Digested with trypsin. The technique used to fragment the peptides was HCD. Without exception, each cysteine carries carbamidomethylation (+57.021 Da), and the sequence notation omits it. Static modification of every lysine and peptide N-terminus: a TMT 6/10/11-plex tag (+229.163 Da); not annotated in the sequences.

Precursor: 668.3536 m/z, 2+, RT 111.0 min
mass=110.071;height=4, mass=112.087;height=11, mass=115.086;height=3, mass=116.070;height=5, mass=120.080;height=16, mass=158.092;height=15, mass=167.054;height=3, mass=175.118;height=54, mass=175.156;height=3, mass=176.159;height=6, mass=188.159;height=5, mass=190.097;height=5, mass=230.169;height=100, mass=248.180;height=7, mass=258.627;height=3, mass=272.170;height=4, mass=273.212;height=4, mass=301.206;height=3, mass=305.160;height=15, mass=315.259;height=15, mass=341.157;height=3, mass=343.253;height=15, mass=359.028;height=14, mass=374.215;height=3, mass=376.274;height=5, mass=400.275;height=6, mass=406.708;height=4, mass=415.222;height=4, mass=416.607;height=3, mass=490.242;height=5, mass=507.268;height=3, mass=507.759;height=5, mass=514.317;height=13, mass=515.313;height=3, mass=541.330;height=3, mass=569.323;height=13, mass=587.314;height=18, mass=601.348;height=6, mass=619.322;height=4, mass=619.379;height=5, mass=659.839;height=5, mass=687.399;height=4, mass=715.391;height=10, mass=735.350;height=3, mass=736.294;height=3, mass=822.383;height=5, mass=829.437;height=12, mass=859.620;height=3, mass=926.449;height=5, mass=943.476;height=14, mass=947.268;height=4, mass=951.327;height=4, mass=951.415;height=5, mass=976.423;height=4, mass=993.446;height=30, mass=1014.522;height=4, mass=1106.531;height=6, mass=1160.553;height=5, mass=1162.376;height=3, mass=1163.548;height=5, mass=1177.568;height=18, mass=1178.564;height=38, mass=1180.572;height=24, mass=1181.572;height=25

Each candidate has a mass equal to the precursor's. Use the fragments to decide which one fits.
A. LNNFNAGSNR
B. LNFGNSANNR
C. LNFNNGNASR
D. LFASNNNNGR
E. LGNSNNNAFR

Best fit: E

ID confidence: very strong
Labelled peaks: tag ion = 230.169, y1 = 175.118, y9 = 993.446, immonium F = 120.080, y2-17 = 305.160, a1 = 315.259, y1-17 = 158.092, b1 = 343.253, b7 = 943.476, b3 = 514.317, b6 = 829.437, immonium R-17 = 112.087, b5 = 715.391, b4 = 601.348, b2 = 400.275, y4-17 = 490.242, precursor-17(2+) = 659.839, b7-17 = 926.449, y7 = 822.383, b8 = 1014.522, y9-17 = 976.423, a5 = 687.399, y4 = 507.268, y6 = 735.350